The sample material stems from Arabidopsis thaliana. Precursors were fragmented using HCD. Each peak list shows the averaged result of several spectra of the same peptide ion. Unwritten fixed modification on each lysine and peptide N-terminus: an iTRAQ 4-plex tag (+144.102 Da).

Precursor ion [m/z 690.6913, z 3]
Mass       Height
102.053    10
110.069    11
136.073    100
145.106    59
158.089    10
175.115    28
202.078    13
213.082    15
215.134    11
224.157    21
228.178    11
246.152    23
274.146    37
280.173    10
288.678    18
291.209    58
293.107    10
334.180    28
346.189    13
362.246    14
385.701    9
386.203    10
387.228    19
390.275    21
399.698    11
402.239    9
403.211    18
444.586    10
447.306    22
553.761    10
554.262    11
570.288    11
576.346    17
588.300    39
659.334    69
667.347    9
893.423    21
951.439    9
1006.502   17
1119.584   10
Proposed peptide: EISNAYEILSDDEKR (0.99)
PTMs: only the fixed ones | Calculated monoisotopic mass: 2069.0520 Da | Share of listed intensity explained: 69% | Bonds covered: 11 of 14
Marked peaks: 175.115 y1, 447.306 y2, 224.157 y2^2, 576.346 y3, 288.678 y3^2, 346.189 y4^2, 893.423 y6, 1006.502 y7, 1119.584 y8, 274.146 b1, 387.228 b2, 588.300 b4, 659.334 b5, 951.439 b7, 158.089 y1-NH3, 570.288 b4-H2O, 246.152 a1, 202.078 internal-SN, 293.107 internal-YE, 402.239 internal-EK, 102.053 immonium E, 136.073 immonium Y, 145.106 whole tag